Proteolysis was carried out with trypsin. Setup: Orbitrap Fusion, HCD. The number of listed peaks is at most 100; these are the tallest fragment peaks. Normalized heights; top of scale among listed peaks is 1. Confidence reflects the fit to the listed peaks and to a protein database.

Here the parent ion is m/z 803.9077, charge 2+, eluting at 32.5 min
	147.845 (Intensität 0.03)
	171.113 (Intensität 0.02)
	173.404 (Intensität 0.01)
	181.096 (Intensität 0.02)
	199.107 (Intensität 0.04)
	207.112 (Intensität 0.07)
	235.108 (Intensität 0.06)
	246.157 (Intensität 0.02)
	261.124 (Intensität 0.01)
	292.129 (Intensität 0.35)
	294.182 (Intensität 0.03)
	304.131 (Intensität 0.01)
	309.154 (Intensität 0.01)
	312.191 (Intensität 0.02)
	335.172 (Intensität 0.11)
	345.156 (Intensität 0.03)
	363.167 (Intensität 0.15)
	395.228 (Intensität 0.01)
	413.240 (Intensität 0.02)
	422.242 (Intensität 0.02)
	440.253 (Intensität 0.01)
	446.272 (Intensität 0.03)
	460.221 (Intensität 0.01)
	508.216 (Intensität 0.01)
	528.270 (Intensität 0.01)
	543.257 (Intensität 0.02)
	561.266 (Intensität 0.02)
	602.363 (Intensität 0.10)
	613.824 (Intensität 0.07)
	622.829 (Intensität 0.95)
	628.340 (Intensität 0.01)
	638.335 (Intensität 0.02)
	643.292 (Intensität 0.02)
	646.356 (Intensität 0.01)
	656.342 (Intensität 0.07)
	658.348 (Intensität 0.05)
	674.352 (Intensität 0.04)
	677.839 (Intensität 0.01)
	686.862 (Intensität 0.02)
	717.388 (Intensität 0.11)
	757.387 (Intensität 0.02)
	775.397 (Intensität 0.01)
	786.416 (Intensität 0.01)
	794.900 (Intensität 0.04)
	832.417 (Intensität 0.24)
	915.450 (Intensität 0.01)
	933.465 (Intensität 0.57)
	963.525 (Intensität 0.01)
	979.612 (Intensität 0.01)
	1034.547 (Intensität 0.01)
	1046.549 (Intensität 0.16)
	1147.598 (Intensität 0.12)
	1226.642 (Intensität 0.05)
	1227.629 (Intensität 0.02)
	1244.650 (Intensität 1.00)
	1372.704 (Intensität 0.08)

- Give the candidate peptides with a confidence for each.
  SFGAPTITN(+0.98)DGVSIAR
Reliability: confident

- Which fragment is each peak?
  246.157 y2 +AR, 446.272 y4 +SI, 602.363 y6 +GV, 717.388 y7 +D, 832.417 y8 +N(+0.98), 933.465 y9 +T, 1046.549 y10 +I, 1147.598 y11 +T, 1244.650 y12 +P, 622.829 y12^2, 658.348 y13^2 +A, 1372.704 y14 +G, 686.862 y14^2, 235.108 b2 +SF, 292.129 b3 +G, 363.167 b4 +A, 460.221 b5 +P, 561.266 b6 +T, 674.352 b7 +I, 775.397 b8 +T, 915.450 y9-H2O, 1226.642 y12-H2O, 1227.629 y12-NH3, 613.824 y12-H2O^2, 345.156 b4-H2O, 543.257 b6-H2O, 656.342 b7-H2O, 757.387 b8-H2O, 207.112 a2, 335.172 a4, 646.356 a7, 794.900 parent-H2O^2, 171.113 int. PT-CO, 181.096 int. PT-H2O, 199.107 int. PT, 294.182 int. PTI-H2O, 312.191 int. PTI, 413.240 int. PTIT, 528.270 int. PTITN(+0.98), 643.292 int. PTITN(+0.98)D

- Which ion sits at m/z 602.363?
  The m/z 602.363 peak is y6, meaning the last 6 residues (GVSIAR), charge 1+.

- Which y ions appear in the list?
  y2, y4, y6, y7, y8, y9, y10, y11, y12, y13 and y14.

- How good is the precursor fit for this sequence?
  The error is +0.6 ppm relative to the theoretical m/z of 803.9072.